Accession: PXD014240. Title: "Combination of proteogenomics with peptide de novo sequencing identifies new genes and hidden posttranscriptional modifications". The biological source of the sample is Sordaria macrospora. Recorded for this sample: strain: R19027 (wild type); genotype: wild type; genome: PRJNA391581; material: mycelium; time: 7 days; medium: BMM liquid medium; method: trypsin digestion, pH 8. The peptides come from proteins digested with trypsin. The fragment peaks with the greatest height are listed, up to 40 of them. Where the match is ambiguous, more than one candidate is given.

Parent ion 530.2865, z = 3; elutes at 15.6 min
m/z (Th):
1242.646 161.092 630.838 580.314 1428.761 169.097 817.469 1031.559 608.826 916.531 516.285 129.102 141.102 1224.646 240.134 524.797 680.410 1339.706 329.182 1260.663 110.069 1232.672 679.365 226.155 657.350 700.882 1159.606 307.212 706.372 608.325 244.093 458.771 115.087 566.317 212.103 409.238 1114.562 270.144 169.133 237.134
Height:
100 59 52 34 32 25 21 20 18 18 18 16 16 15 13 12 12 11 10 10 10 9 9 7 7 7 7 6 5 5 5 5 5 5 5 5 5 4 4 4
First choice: KPVQQVHVDQTPAAA
Confidence: 0.99
Formula: C69H113N21O22 | Theoretical neutral mass: 1587.8369 Da | Precursor mass error: +0.5 ppm | Backbone bonds with an ion: 9 of 14 | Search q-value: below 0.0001 | Protein match: GA4 desaturase (SMACR_01528, A0A8S8ZZE0) | Protein positions: 178-192 | Termini: one end was not made by the enzyme
Ions assigned:
161.09  y2 +AA
329.18  y4 +PA
226.16  b2 +KP
680.41  b6
817.47  b7 +H
409.24  b7++
916.53  b8 +V
458.77  b8++
1031.56  b9 +D
516.29  b9++
580.31  b10++ +Q
1260.66  b11 +T
630.84  b11++
679.37  b12++ +P
1428.76  b13 +A
307.21  b3-H2O
1339.71  b12-H2O
706.37  b13-NH3++
1232.67  a11
141.10  internal PA-CO
169.10  internal PA
237.13  internal VH
240.13  internal PAA
244.09  internal DQ
270.14  internal TPA
110.07  imm(H)